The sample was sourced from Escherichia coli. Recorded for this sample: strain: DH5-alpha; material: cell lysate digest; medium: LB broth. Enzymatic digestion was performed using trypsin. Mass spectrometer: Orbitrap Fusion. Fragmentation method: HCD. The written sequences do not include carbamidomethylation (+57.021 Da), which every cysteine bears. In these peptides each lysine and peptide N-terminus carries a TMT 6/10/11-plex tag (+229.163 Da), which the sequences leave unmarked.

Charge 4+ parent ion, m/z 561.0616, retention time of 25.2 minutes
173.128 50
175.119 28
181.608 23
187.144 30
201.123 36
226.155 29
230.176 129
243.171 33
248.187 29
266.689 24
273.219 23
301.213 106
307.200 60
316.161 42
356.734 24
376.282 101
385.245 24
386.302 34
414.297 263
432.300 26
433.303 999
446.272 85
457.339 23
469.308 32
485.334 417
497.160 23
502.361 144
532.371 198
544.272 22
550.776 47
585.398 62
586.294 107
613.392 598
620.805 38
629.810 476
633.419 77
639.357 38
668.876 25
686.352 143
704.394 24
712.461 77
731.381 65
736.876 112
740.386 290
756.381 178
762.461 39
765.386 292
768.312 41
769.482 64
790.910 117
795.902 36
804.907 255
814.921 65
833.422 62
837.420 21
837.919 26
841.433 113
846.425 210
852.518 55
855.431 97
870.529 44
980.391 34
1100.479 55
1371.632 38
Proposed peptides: {"AIAQVGTISANSDETVGK plus a sodium ion in place of a proton (+21.982 Da), site not determined": "90%"}
Source protein: Chaperonin GroEL (groEL, P0A6F7)
Species: Escherichia coli
Neutral mass: 2240.217 Da
Marked peaks:
* 433.303 = y2
* 613.392 = b4
* 629.810 = y10++
* 485.334 = b3
* 765.386 = y13++
* 414.297 = b2
* 532.371 = y3
* 756.381 = y13-H2O++
* 686.352 = y11++
* 736.876 = y12++
* 586.294 = y9++
* 301.213 = b1
* 376.282 = y1
* 712.461 = b5
* 633.419 = y4
* 814.921 = y14++
* 769.482 = b6
* 585.398 = a4
* 852.518 = b7-H2O
* 173.128 = int(IS-CO)
* 550.776 = y8++
* 870.529 = b7
* 762.461 = y5
* 620.805 = y10-H2O++
* 201.123 = int(IS)
* 386.302 = a2
* 266.689 = y3++
* 457.339 = a3
* 273.219 = a1